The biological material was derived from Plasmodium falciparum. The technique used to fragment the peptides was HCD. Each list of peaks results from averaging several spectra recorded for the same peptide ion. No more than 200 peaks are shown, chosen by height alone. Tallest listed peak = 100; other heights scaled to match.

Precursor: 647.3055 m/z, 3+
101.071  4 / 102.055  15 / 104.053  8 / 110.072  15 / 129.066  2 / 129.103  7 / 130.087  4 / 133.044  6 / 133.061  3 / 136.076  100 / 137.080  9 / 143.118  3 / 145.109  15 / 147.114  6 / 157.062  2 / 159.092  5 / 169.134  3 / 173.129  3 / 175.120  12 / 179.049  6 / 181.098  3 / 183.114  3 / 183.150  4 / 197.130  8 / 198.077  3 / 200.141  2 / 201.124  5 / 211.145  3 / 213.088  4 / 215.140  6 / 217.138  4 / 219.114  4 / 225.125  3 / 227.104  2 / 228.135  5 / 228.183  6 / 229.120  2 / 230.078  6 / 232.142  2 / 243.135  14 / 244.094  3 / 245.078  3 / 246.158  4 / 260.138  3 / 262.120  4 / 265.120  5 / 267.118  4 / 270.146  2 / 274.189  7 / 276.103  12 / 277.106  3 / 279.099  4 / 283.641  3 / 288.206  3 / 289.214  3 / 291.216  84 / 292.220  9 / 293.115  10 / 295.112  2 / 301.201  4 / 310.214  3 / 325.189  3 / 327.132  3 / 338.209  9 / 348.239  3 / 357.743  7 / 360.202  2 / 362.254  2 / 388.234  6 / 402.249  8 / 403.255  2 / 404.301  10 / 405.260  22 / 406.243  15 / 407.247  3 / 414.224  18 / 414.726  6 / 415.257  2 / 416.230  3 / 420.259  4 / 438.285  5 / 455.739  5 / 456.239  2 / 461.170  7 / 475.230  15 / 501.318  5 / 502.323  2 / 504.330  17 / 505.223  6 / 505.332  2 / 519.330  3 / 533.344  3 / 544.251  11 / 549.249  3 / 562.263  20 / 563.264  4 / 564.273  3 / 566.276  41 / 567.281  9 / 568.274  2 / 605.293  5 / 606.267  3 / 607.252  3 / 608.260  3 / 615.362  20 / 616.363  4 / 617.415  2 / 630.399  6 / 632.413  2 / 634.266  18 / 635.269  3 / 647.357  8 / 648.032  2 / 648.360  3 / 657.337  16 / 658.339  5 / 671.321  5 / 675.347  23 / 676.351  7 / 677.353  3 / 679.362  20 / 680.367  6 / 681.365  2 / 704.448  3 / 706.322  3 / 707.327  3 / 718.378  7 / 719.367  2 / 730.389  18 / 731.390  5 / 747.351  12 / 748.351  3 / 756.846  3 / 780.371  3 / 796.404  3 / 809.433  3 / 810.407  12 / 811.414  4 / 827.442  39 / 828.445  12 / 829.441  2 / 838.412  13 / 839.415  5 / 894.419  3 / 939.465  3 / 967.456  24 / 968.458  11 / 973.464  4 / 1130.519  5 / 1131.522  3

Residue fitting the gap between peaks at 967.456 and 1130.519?
The gap comes to 163.063. The residue that fits is tyrosine (Y), residue mass 163.063.

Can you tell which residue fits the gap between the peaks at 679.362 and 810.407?
The gap amounts to 131.045; the matching residue is methionine (M) at residue mass 131.040.

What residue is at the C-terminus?
Lysine, symbol K.

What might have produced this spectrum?
(itraq4)-SQDSIYEYMIC(cam)DK(itraq4), 0.99

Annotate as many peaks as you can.
y1 at 291.216, y2 at 406.243, y3 at 566.276, y3++ at 283.641, y4 at 679.362, y5 at 810.407, y6 at 973.464, b1 at 232.142, b2 at 360.202, b3 at 475.230, b4 at 562.263, b5 at 675.347, b6 at 838.412, b7 at 967.456, b8 at 1130.519, y1-NH3 at 274.189, y2-H2O at 388.234, y3-NH3 at 549.249, b4-H2O at 544.251, b5-H2O at 657.337, a5 at 647.357, a7 at 939.465, int(SI-CO) at 173.129, int(SI-H2O) at 183.114, int(SI) at 201.124, int(QD) at 244.094, int(YE-CO) at 265.120, int(YM-CO) at 267.118, int(YE) at 293.115, int(YM) at 295.112, Imm-Q at 101.071, Imm-E at 102.055, Imm-M at 104.053, Imm-C(cam) at 133.044, Imm-Y at 136.076, tag ion at 145.109, Imm-Y M+1 at 137.080, y1 M+1 at 292.220, y2 M+1 at 407.247, b4 M+1 at 563.264, b4 M+2 at 564.273, y3 M+1 at 567.281, y3 M+2 at 568.274, a5 M+1 at 648.360, b5-H2O M+1 at 658.339, b5 M+1 at 676.351, b5 M+2 at 677.353, y4 M+1 at 680.367, y4 M+2 at 681.365, y5 M+1 at 811.414, b6 M+1 at 839.415, b7 M+1 at 968.458, b8 M+1 at 1131.522

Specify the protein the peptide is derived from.
Trafficking protein particle complex subunit 5 (TRAPPC5, Q7KQM2), residues 101 to 113.

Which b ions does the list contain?
b1, b2, b3, b4, b5, b6, b7 and b8.

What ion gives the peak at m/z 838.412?
The annotation at m/z 838.412 is b6, which stands for the first 6 residues (SQDSIY), charge 1+.

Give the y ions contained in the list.
y1, y2, y3, y4, y5 and y6.